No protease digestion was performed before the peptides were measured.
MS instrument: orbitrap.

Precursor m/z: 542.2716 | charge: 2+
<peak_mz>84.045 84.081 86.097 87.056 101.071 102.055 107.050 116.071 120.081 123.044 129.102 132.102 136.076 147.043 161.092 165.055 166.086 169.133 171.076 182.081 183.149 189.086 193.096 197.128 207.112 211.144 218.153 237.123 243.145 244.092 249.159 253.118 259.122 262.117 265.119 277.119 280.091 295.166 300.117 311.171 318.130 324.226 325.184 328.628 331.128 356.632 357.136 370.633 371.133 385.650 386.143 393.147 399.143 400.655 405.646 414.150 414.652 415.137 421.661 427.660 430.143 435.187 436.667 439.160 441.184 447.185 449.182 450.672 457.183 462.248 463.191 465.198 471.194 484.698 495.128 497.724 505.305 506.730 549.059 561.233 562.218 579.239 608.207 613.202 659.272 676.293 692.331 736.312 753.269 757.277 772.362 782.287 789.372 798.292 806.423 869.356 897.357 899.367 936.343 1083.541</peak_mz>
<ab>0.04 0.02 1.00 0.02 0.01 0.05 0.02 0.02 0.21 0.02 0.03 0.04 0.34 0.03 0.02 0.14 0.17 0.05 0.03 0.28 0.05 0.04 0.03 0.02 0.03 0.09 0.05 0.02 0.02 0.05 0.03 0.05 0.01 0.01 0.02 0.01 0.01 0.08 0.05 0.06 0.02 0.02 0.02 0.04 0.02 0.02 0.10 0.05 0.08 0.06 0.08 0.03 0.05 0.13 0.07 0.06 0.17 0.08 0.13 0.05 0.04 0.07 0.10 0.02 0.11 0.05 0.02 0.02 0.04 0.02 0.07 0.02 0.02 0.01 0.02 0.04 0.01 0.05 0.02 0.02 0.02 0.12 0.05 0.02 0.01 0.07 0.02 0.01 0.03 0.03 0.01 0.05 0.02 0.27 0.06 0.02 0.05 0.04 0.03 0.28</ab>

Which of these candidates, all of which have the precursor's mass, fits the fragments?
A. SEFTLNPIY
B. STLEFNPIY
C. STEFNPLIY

(C)

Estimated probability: 99%
Annotated peaks:
84.045,imm E-H2O
86.097,imm L/I
87.056,imm N
102.055,imm E
120.081,imm F
136.076,imm Y
161.092,a2
171.076,b2-H2O
182.081,y1
189.086,b2
295.166,y2
300.117,b3-H2O
318.130,b3
324.226,int PLI
447.185,b4-H2O
465.198,b4
505.305,y4
561.233,b5-H2O
562.218,b5-NH3
579.239,b5
659.272,b6-NH3
676.293,b6
772.362,b7-NH3
789.372,b7
1083.541,prec